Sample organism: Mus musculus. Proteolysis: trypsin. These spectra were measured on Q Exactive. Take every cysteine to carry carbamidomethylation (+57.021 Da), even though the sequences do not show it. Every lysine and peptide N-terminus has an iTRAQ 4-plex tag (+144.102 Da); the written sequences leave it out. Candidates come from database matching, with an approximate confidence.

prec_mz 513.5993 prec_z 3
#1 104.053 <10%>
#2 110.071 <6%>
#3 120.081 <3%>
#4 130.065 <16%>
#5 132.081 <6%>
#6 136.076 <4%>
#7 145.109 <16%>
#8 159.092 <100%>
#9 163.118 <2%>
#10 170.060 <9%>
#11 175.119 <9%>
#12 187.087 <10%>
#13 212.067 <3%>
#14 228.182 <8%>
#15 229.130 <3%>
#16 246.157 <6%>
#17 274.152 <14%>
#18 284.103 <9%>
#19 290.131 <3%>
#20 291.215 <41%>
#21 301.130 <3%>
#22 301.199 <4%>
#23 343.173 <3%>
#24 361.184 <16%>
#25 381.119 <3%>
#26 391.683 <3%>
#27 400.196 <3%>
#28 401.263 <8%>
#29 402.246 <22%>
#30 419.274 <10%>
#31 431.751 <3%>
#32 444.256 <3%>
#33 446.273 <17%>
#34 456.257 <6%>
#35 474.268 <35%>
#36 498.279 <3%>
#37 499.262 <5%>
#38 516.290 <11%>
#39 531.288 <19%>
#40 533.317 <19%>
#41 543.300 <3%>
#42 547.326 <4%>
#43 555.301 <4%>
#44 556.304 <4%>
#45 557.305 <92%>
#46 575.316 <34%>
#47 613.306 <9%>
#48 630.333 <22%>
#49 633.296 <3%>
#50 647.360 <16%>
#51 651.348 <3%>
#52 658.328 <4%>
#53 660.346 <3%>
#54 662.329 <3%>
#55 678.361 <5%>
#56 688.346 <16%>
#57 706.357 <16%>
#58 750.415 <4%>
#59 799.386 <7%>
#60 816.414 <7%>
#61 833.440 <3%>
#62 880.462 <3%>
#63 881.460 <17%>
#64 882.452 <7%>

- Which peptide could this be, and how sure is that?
  1) ESLTMWNNQK (0.99)

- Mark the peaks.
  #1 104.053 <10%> [imm. M]
#2 110.071 <6%> [?]
#3 120.081 <3%> [?]
#4 130.065 <16%> [?]
#5 132.081 <6%> [?]
#6 136.076 <4%> [?]
#7 145.109 <16%> [intact tag]
#8 159.092 <100%> [imm. W]
#9 163.118 <2%> [?]
#10 170.060 <9%> [?]
#11 175.119 <9%> [?]
#12 187.087 <10%> [?]
#13 212.067 <3%> [?]
#14 228.182 <8%> [?]
#15 229.130 <3%> [?]
#16 246.157 <6%> [a1]
#17 274.152 <14%> [b1]
#18 284.103 <9%> [?]
#19 290.131 <3%> [?]
#20 291.215 <41%> [y1]
#21 301.130 <3%> [WN internal]
#22 301.199 <4%> [?]
#23 343.173 <3%> [b2-H2O]
#24 361.184 <16%> [b2]
#25 381.119 <3%> [?]
#26 391.683 <3%> [?]
#27 400.196 <3%> [?]
#28 401.263 <8%> [y2-H2O]
#29 402.246 <22%> [y2-NH3]
#30 419.274 <10%> [y2]
#31 431.751 <3%> [?]
#32 444.256 <3%> [?]
#33 446.273 <17%> [a3]
#34 456.257 <6%> [b3-H2O]
#35 474.268 <35%> [b3]
#36 498.279 <3%> [?]
#37 499.262 <5%> [?]
#38 516.290 <11%> [y3-NH3]
#39 531.288 <19%> [?]
#40 533.317 <19%> [y3]
#41 543.300 <3%> [?]
#42 547.326 <4%> [?]
#43 555.301 <4%> [?]
#44 556.304 <4%> [?]
#45 557.305 <92%> [b4-H2O]
#46 575.316 <34%> [b4]
#47 613.306 <9%> [?]
#48 630.333 <22%> [y4-NH3]
#49 633.296 <3%> [?]
#50 647.360 <16%> [y4]
#51 651.348 <3%> [?]
#52 658.328 <4%> [?]
#53 660.346 <3%> [?]
#54 662.329 <3%> [?]
#55 678.361 <5%> [a5]
#56 688.346 <16%> [b5-H2O]
#57 706.357 <16%> [b5]
#58 750.415 <4%> [?]
#59 799.386 <7%> [?]
#60 816.414 <7%> [y5-NH3]
#61 833.440 <3%> [y5]
#62 880.462 <3%> [?]
#63 881.460 <17%> [?]
#64 882.452 <7%> [?]

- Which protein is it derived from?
  A-kinase anchor protein 4 (Akap4, Q60662), residues 503 to 512 (not unique: other genes encoding it, 1).